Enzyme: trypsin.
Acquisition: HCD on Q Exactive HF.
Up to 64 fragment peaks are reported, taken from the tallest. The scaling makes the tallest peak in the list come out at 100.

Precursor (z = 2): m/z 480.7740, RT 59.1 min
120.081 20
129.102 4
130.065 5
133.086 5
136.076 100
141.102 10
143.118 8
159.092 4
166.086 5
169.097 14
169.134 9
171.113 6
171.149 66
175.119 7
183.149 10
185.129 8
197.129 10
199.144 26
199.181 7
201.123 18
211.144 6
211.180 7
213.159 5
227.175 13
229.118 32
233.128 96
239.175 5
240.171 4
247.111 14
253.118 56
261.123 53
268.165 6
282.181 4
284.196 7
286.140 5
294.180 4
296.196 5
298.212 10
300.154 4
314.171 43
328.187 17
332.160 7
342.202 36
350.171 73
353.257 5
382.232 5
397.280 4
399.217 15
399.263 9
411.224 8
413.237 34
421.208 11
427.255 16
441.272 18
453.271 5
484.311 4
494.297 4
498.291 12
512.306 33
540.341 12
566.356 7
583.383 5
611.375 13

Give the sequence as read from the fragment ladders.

In neutral form, the 2+ precursor at m/z 480.7740 has a mass of 959.533 Da.

y series, reading in from the C-terminus, initial value water plus a proton (19.018):
y2 253.118: +234.100 = a gap, perhaps A + Y, or F + S, or H + P
y3 350.171: +97.053 = P
y4 421.208: +71.037 = A
Last y ion to whole peptide (MH+): 539.33 = unidentified residues

b series from the N-terminal end, starting value H+ (1.007):
b2 199.144: +198.137 = a mass that would fit V + V
b3 314.171: +115.027 = D
b4 427.255: +113.084 = L/I
b5 540.341: +113.086 = L/I
b6 611.375: +71.034 = A
End of the b ladder to MH+ - H2O: 331.16 = unidentified residues

Sequence with mass gaps: [198.137]DLLAP[234.100]. Leu and Ile weigh the same, so both are written L.

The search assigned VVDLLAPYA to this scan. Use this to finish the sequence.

198.137: VV, 198.137 by calculation
234.100: YA, 234.100 by calculation
The peptide's calculated mass is 959.533 Da.

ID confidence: 99%
Peak labels: 253.118 (y2); 350.171 (y3); 421.208 (y4); 199.144 (b2); 314.171 (b3); 427.255 (b4); 540.341 (b5); 611.375 (b6); 332.160 (y3-H2O); 171.149 (a2); 399.263 (a4); 583.383 (a6); 282.181 (int(LAP)); 298.212 (int(LLA)); 328.187 (int(VDL)); 342.202 (int(DLL)); 413.237 (int(DLLA)); 441.272 (int(VDLL)); 136.076 (imm Y)